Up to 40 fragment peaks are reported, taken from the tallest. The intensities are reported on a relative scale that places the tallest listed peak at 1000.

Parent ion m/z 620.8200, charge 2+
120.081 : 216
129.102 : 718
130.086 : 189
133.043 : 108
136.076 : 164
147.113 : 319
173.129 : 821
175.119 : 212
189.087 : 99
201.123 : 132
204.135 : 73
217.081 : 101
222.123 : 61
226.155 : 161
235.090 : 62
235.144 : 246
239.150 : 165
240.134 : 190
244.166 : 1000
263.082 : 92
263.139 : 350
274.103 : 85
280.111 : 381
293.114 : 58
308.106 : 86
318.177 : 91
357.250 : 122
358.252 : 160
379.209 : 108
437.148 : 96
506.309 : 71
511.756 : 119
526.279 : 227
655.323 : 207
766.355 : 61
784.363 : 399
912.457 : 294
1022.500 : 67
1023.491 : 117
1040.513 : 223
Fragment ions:
y1: 175.119
y3: 379.209
y4: 526.279
y5: 655.323
y6: 784.363
y7: 912.457
y8: 1040.513
b2: 201.123
y6-H2O: 766.355
y8-H2O: 1022.500
y8-NH3: 1023.491
y8-H2O++: 511.756
a2: 173.129
imm(F): 120.081
Possible identities:
1. TVQKEEFGFR (almost certain)
Modifications: none; Formula: C56H85N15O17; Monoisotopic mass: 1239.6248 Da; Precursor error: +0.5 ppm; Matched intensity: 38%; Bonds covered: 7 of 9; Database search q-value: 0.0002; Organism: Treponema denticola; Order taken from the database: T1-V2, G8-F9

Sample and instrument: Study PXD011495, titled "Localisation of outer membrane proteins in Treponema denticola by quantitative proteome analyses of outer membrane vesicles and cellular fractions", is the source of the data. Sample source (organism): Treponema denticola ATCC 35405. Sample conditions: strain: ATCC 35405. Proteins were proteolysed with trypsin. Data acquired on Q Exactive.